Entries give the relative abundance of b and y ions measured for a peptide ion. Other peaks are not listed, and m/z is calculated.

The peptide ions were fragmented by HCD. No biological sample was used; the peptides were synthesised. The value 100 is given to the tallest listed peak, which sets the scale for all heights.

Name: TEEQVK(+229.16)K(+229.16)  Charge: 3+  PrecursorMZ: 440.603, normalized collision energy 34
231.098 32 b_2
360.140 4 b_3
367.270 65 y_2 2+
376.276 26 y_1
416.805 49 y_3 2+
480.834 49 y_4 2+
488.199 1 b_4
545.355 100 y_5 2+
609.877 16 y_6 2+
733.534 2 y_2
832.602 1 y_3

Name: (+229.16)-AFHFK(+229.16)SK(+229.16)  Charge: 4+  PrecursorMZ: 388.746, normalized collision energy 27
293.171 33 b_3 2+
301.207 8 b_1
363.892 15 b_5 3+
366.705 6 b_4 2+
368.903 9 y_5 3+
376.276 7 y_1
392.903 3 b_6 3+
410.786 74 y_3 2+
417.925 1 y_6 3+
448.276 47 b_2
463.308 22 y_2
484.321 100 y_4 2+
552.850 2 y_5 2+
585.335 17 b_3

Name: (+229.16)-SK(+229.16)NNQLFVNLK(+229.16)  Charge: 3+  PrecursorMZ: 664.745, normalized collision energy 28
317.202 1 b_1
337.734 2 b_2 2+
376.276 25 y_1
394.755 3 b_3 2+
425.273 1 y_5 2+
451.777 12 b_4 2+
489.360 15 y_2
515.806 54 b_5 2+
572.348 93 b_6 2+
603.403 47 y_3
645.882 100 b_7 2+
695.416 61 b_8 2+
702.471 37 y_4
752.438 20 b_9 2+
808.980 10 b_10 2+
838.517 2 y_10 2+
849.540 28 y_5
902.546 2 b_4
962.624 8 y_6
1030.605 1 b_5
1090.682 2 y_7
1143.689 2 b_6

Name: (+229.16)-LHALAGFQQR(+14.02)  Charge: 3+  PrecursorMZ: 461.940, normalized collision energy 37
189.135 17 y_1
240.660 100 b_2 2+
276.179 36 b_3 2+
317.193 6 y_2
332.721 6 b_4 2+
343.254 42 b_1
368.239 2 b_5 2+
396.750 1 b_6 2+
445.252 12 y_3
480.313 76 b_2
551.350 41 b_3
592.320 7 y_4
649.342 30 y_5
664.434 3 b_4
720.379 39 y_6
735.471 1 b_5
792.493 1 b_6
833.463 8 y_7
904.500 2 y_8

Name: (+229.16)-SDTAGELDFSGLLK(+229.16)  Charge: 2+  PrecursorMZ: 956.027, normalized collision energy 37
317.202 21 b_1
376.276 100 y_1
432.229 98 b_2
489.360 48 y_2
533.277 36 b_3
602.444 13 y_3
604.314 32 b_4
659.465 28 y_4
661.335 20 b_5
746.497 24 y_5
790.378 52 b_6
893.566 46 y_6
903.462 17 b_7
1008.593 15 y_7
1018.489 64 b_8
1121.677 11 y_8
1165.557 10 b_9
1250.719 3 y_9
1252.589 8 b_10
1307.741 10 y_10
1309.611 14 b_11
1378.778 6 y_11
1422.695 12 b_12
1479.826 8 y_12
1535.779 6 b_13
1594.853 2 y_13

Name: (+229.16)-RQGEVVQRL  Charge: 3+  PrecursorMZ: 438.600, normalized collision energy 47
132.102 7 y_1
193.639 13 b_1 2+
257.669 3 b_2 2+
258.169 1 y_4 2+
286.179 6 b_3 2+
288.203 7 y_2
350.701 100 b_4 2+
386.271 18 b_1
400.235 27 b_5 2+
400.735 15 y_7 2+
416.262 18 y_3
449.769 7 b_6 2+
513.798 4 b_7 2+
515.330 19 y_4
571.351 3 b_3
614.398 6 y_5
700.394 18 b_4
799.462 7 b_5
800.462 7 y_7
928.521 1 y_8

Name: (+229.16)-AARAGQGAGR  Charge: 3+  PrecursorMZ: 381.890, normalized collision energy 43
175.119 100 y_1
232.140 30 y_2
264.676 18 b_3 2+
301.207 65 b_1
303.178 16 y_3
360.199 78 y_4
372.244 56 b_2
392.735 21 b_6 2+
421.246 30 b_7 2+
545.279 55 y_6
616.316 63 y_7

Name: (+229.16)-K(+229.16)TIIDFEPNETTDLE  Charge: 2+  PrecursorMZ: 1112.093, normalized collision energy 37
148.060 5 y_1
261.145 11 y_2
587.428 40 b_1
653.395 100 b_7 2+
688.476 26 b_2
701.921 18 b_8 2+
758.942 21 b_9 2+
801.560 31 b_3
823.464 15 b_10 2+
873.988 3 b_11 2+
914.644 24 b_4
918.405 3 y_8
982.025 5 b_13 2+
1029.671 84 b_5
1176.739 26 b_6
1305.782 56 b_7
1516.878 2 b_9

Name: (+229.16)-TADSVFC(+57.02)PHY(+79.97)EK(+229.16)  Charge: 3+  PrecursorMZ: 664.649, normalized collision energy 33
331.218 4 b_1
376.276 12 y_1
402.255 2 b_2
443.207 35 y_4 2+
491.733 100 y_5 2+
505.318 19 y_2
517.282 19 b_3
571.749 17 y_6 2+
604.314 13 b_4
622.800 13 b_9 2+
645.283 10 y_7 2+
694.817 1 y_8 2+
703.382 31 b_5
738.333 8 y_9 2+
744.315 6 b_10 2+
748.348 23 y_3
795.847 1 y_10 2+
808.836 2 b_11 2+
831.365 1 y_11 2+
850.451 21 b_6
885.407 7 y_4
982.460 18 y_5
1010.481 14 b_7

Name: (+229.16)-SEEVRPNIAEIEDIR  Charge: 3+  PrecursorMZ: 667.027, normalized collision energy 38
175.119 21 y_1
288.203 100 y_2
317.202 2 b_1
403.230 2 y_3
415.732 5 b_5 2+
446.245 4 b_2
521.280 1 b_7 2+
575.287 10 b_3
577.822 1 b_8 2+
613.341 3 b_9 2+
645.357 5 y_5
674.356 3 b_4
677.862 15 b_10 2+
712.896 4 y_12 2+
734.404 4 b_11 2+
774.399 2 y_6
798.925 5 b_12 2+
845.436 3 y_7
856.439 40 b_13 2+
912.981 2 b_14 2+
1169.616 3 y_10